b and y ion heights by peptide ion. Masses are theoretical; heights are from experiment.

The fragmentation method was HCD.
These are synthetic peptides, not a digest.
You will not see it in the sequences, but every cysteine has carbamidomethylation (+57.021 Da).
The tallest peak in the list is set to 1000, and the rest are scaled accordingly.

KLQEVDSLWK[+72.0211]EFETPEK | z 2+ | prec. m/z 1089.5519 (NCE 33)
<pre>
1580.748/160 = y12
1465.721/132 = y11
1299.694/75 = b10
1265.605/193 = y9
1099.578/133 = b9
1079.526/141 = y8
913.499/103 = b8
879.409/134 = y7
750.367/181 = y6
713.383/122 = b6
603.298/91 = y5
598.356/129 = b5
499.287/59 = b4
474.256/354 = y4
373.208/1000 = y3
370.245/59 = b3
276.155/127 = y2
147.113/325 = y1
</pre>

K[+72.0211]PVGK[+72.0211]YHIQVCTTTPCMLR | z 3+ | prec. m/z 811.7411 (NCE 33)
<pre>
954.504/152 = b7
598.327/262 = b9^2
534.298/114 = b8^2
477.756/263 = b7^2
397.245/560 = b3
298.176/380 = b2
175.119/1000 = y1
</pre>

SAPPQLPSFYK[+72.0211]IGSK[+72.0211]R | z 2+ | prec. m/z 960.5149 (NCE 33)
<pre>
1664.901/141 = y13
1567.848/41 = y12
1439.789/132 = y11
1326.705/1000 = y10
1229.652/55 = y9
1142.620/38 = y8
995.552/66 = y7
881.480/683 = y14^2
873.459/12 = b15^2
832.954/48 = y13^2
832.489/51 = y6
720.398/25 = y11^2
663.856/52 = y10^2
632.373/59 = y5
594.325/69 = b6
519.289/80 = y4
481.241/11 = b5
462.267/14 = y3
375.235/16 = y2
256.129/19 = b3
175.119/59 = y1
</pre>

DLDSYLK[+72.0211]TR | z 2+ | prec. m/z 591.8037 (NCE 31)
<pre>
1067.573/6 = y8
1008.488/9 = b8
954.489/731 = y7
907.441/8 = b7
839.462/432 = y6
752.430/234 = y5
707.325/10 = b6
594.241/24 = b5
589.367/1000 = y4
534.290/31 = y8^2
477.748/4 = y7^2
476.283/329 = y3
431.177/73 = b4
376.719/24 = y5^2
344.145/252 = b3
276.167/195 = y2
229.118/645 = b2
175.119/282 = y1
</pre>

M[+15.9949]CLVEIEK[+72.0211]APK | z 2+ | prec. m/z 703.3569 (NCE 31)
<pre>
1098.641/335 = y9
985.556/778 = y8
886.488/896 = y7
762.352/64 = b6
757.445/446 = y6
644.361/380 = y5
630.304/31 = b10^2
629.839/21 = y10^2
515.319/440 = y4
493.282/19 = y8^2
315.203/285 = y3
244.166/687 = y2
147.113/1000 = y1
</pre>

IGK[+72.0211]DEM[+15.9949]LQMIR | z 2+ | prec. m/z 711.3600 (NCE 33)
<pre>
1308.629/369 = y10
1251.607/104 = y9
1051.491/1000 = y8
936.464/395 = y7
807.422/275 = y6
762.334/51 = b6
660.386/488 = y5
654.818/62 = y10^2
626.307/52 = y9^2
547.302/574 = y4
486.256/143 = b4
419.243/506 = y3
371.229/729 = b3
288.203/292 = y2
175.119/777 = y1
171.113/152 = b2
</pre>

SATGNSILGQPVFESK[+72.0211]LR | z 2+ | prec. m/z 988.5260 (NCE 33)
<pre>
1659.906/34 = y14
1545.864/109 = y13
1458.832/158 = y12
1345.747/597 = y11
1232.663/810 = y10
1175.642/86 = y9
1047.583/1000 = y8
851.462/119 = y6
704.394/50 = y5
575.351/160 = y4
518.221/48 = b6
431.188/46 = b5
288.203/56 = y2
175.119/244 = y1
159.076/46 = b2
</pre>

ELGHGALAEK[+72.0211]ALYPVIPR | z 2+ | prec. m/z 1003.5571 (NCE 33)
<pre>
1763.980/43 = y16
1569.900/856 = y14
1512.878/255 = y13
1441.841/503 = y12
1425.737/124 = b13
1328.757/927 = y11
1262.674/133 = b12
1257.720/457 = y10
1149.590/229 = b11
1128.678/387 = y9
1078.553/142 = b10
928.561/390 = y8
882.494/46 = y16^2
878.437/133 = b9
857.524/294 = y7
853.983/131 = y15^2
749.394/145 = b8
744.440/426 = y6
713.372/36 = b13^2
678.357/240 = b7
581.377/1000 = y5
565.273/406 = b6
494.236/234 = b5
437.214/438 = b4
385.256/110 = y3
300.155/19 = b3
272.172/501 = y2
243.134/25 = b2
175.119/140 = y1
</pre>

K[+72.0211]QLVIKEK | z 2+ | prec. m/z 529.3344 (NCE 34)
<pre>
729.487/778 = y6
654.419/62 = b5
616.403/1000 = y5
541.334/183 = b4
442.266/169 = b3
365.247/31 = y6^2
329.182/646 = b2
259.171/26 = y4^2
147.113/161 = y1
</pre>

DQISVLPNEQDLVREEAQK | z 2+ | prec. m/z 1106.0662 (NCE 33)
<pre>
1854.956/108 = y16
1767.924/73 = y15
1668.855/281 = y14
1555.771/1000 = y13
972.547/177 = y8
927.981/110 = y16^2
834.931/86 = y14^2
778.389/296 = y13^2
760.395/92 = y6
543.277/125 = b5
444.209/140 = b4
357.177/386 = b3
346.208/55 = y3
244.093/880 = b2
147.113/112 = y1
</pre>

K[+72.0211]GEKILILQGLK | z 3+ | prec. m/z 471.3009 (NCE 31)
<pre>
967.619/27 = b8
854.535/48 = b7
784.529/190 = y7
741.451/525 = b6
671.445/635 = y6
628.366/1000 = b5
558.361/800 = y5
515.282/416 = b4
445.277/284 = y4
387.187/137 = b3
317.218/219 = y3
314.687/65 = b5^2
260.197/67 = y2
258.145/190 = b2
159.113/165 = y3^2
147.113/873 = y1
</pre>

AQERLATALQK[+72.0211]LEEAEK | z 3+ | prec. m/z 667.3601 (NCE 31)
<pre>
1159.620/148 = y9
1046.536/507 = y8
954.537/9 = b9
927.484/12 = b16^2
918.478/1000 = y7
758.417/25 = y13^2
718.362/928 = y6
701.875/39 = y12^2
698.401/17 = b12^2
605.278/515 = y5
598.331/70 = b5
580.314/290 = y9^2
523.772/108 = y8^2
485.247/76 = b4
476.235/444 = y4
459.743/7 = y7^2
359.685/6 = y6^2
347.193/624 = y3
303.142/3 = y5^2
276.155/386 = y2
200.103/70 = b2
147.113/734 = y1
</pre>

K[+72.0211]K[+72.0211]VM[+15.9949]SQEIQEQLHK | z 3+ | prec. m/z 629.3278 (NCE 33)
<pre>
1239.633/173 = y10
1152.601/72 = y9
1024.542/417 = y8
991.477/439 = b7
895.500/577 = y7
862.434/223 = b6
782.416/883 = y6
743.372/112 = y12^2
734.375/152 = b5
693.838/53 = y11^2
654.357/553 = y5
647.343/625 = b4
525.314/191 = y4
500.308/804 = b3
496.242/312 = b7^2
448.253/152 = y7^2
431.721/142 = b6^2
401.239/483 = b2
397.256/147 = y3
391.711/45 = y6^2
367.691/151 = b5^2
324.175/399 = b4^2
284.172/507 = y2
201.123/291 = b2^2
147.113/1000 = y1
</pre>